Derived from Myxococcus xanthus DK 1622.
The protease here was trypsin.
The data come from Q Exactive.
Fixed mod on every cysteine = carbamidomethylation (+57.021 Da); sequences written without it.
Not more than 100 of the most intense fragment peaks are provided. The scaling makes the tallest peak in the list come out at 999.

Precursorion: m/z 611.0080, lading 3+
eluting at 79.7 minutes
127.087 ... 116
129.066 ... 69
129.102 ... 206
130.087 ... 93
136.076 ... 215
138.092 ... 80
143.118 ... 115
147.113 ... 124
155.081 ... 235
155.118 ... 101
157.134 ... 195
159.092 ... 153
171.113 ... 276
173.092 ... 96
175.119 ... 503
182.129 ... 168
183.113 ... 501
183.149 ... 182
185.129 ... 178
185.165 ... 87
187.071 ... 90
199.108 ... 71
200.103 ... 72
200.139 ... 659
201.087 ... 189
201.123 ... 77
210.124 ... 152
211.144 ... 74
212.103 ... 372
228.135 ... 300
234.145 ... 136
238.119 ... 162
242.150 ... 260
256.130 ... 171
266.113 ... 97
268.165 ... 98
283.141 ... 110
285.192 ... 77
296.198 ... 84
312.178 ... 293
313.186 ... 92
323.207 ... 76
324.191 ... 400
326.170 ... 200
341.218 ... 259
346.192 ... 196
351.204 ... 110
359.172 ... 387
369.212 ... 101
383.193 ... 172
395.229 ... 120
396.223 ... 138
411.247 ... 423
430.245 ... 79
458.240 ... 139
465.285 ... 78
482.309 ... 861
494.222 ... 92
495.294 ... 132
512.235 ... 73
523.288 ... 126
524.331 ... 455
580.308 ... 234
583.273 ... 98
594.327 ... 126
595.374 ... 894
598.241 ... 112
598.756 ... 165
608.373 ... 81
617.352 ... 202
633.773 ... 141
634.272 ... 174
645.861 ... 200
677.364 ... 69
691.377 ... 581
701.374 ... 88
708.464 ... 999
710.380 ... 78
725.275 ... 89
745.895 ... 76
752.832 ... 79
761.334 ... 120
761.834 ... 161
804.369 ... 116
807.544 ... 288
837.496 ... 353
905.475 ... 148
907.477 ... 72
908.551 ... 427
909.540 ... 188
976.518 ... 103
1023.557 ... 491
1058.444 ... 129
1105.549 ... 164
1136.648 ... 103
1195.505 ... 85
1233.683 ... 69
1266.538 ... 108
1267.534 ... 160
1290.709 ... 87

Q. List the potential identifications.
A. QVLAEGPLDAELALVHR, probability 99%

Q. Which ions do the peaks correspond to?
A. 127.087 internal GP-CO | 155.081 internal GP | 157.134 internal LA-CO | 173.092 internal AE-CO | 175.119 y1 | 183.149 internal PL-CO | 185.129 internal LA | 187.071 internal EG | 200.139 a2 | 201.087 internal AE | 210.124 b2-H2O | 211.144 internal PL | 228.135 b2 | 268.165 internal GPL | 312.178 y2 | 323.207 b3-H2O | 324.191 b3-NH3 | 326.170 internal PLD | 341.218 b3 | 383.193 internal GPLD | 395.229 b4-NH3 | 411.247 y3 | 523.288 b5-H2O | 524.331 y4 | 580.308 b6-H2O | 595.374 y5 | 617.352 y11(2+) | 645.861 y12(2+) | 677.364 b7-H2O | 701.374 y13-H2O(2+) | 710.380 y13(2+) | 745.895 y14(2+) | 837.496 y7 | 905.475 b9-H2O | 976.518 b10-H2O | 1023.557 y9 | 1105.549 b11-H2O | 1136.648 y10 | 1233.683 y11 | 1290.709 y12

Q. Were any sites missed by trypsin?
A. It has none.

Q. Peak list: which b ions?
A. b2 and b3.

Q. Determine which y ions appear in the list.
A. y1, y2, y3, y4, y5, y7, y9, y10, y11, y12, y13 and y14.